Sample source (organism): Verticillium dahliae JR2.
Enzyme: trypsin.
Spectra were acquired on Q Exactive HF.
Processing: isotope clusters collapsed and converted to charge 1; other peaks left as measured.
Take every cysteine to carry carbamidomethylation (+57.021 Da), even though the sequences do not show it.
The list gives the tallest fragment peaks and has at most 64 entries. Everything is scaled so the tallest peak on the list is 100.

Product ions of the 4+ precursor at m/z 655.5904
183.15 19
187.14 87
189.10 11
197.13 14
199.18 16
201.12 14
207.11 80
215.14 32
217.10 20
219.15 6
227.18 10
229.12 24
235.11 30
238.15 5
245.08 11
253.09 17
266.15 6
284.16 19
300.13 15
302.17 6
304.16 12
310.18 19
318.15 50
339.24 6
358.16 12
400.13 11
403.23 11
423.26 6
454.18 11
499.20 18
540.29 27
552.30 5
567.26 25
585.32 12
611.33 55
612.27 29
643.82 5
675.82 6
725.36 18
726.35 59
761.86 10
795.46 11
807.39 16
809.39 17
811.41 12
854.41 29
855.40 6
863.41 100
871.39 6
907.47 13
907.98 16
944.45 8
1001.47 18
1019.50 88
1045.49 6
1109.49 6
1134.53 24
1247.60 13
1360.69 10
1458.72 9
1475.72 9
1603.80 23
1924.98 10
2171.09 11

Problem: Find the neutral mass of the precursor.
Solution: First m/z − 1.00728, then × 4: 2618.332 Da.

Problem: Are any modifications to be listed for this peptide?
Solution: None.

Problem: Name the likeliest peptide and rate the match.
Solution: FSTILDEPIKDILDGVHDAHVER
Assignment confidence: 0.99

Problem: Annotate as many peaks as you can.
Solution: 304.16 = y2 | 403.23 = y3 | 540.29 = y4 | 611.33 = y5 | 726.35 = y6 | 863.41 = y7 | 1019.50 = y9 | 1134.53 = y10 | 1247.60 = y11 | 1360.69 = y12 | 1475.72 = y13 | 1603.80 = y14 | 907.47 = y16^2+ | 2171.09 = y19 | 235.11 = b2 | 1001.47 = y9-H2O | 1458.72 = y13-NH3 | 1924.98 = y17-H2O | 217.10 = b2-H2O | 318.15 = b3-H2O | 207.11 = a2 | 187.14 = internal TI-CO | 197.13 = internal TI-H2O | 199.18 = internal IL-CO | 201.12 = internal LD-CO | 215.14 = internal TI | 227.18 = internal IL | 229.12 = internal LD | 245.08 = internal DE | 253.09 = internal HD | 284.16 = internal STI-H2O | 302.17 = internal STI | 339.24 = internal PIK | 358.16 = internal LDE

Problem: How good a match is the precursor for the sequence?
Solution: Theoretical m/z 655.5908; mass error -0.6 ppm.

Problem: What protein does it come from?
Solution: Fatty acid synthase subunit beta (VDGE_00631, A0A444S966), residues 1128 to 1150; number of other genes with the same peptide: 1.

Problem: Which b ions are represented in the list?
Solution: b2.

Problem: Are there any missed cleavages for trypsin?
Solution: The missed-cleavage count is 1, with no cut after K10.